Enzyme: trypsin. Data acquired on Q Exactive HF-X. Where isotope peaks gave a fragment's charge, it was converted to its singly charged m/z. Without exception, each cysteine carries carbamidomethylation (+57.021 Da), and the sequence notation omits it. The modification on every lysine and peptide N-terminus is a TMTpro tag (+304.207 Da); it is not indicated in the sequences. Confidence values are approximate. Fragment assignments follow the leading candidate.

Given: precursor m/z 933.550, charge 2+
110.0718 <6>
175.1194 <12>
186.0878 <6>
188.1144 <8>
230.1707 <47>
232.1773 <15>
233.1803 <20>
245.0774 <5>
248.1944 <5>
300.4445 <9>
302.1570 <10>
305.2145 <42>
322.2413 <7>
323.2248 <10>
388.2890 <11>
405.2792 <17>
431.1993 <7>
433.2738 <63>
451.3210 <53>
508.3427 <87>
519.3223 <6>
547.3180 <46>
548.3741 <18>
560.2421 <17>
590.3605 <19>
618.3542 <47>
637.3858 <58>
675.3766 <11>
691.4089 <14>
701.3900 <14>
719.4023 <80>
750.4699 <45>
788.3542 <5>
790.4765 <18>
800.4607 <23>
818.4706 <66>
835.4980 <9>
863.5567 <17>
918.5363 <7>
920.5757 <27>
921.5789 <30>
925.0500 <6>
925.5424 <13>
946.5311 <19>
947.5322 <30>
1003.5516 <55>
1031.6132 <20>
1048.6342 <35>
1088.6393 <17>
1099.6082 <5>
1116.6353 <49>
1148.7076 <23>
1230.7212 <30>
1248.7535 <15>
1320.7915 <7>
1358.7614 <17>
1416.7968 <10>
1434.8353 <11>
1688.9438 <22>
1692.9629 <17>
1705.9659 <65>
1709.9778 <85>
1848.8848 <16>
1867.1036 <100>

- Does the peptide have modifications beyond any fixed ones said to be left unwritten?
  Yes, list deamidation on Q10.

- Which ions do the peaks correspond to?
  451.32 [y1 +K] | 508.34 [y2 +G] | 637.39 [y3 +Q[Deamidated]] | 750.47 [y4 +I] | 863.56 [y5 +L] | 920.58 [y6 +G] | 1048.63 [y7 +Q] | 1248.75 [y9 +TV] | 433.27 [b1 +Q] | 547.32 [b2 +N] | 618.35 [b3 +A] | 719.40 [b4 +T] | 818.47 [b5 +V] | 946.53 [b6 +Q] | 1003.55 [b7 +G] | 1116.64 [b8 +L] | 1358.76 [b10 +IQ[Deamidated]] | 1031.61 [y7-NH3] | 1416.80 [y11-NH3] | 701.39 [b4-H2O] | 800.46 [b5-H2O] | 1099.61 [b8-NH3] | 405.28 [a1] | 519.32 [a2] | 590.36 [a3] | 691.41 [a4] | 790.48 [a5] | 918.54 [a6] | 1088.64 [a8] | 186.09 [internal NA] | 305.21 [cleaved tag] | 921.58 [y6 M+1]

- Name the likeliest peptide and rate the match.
  QNATVQGLIQ[Deamidated]GK 99%

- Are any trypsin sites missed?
  None.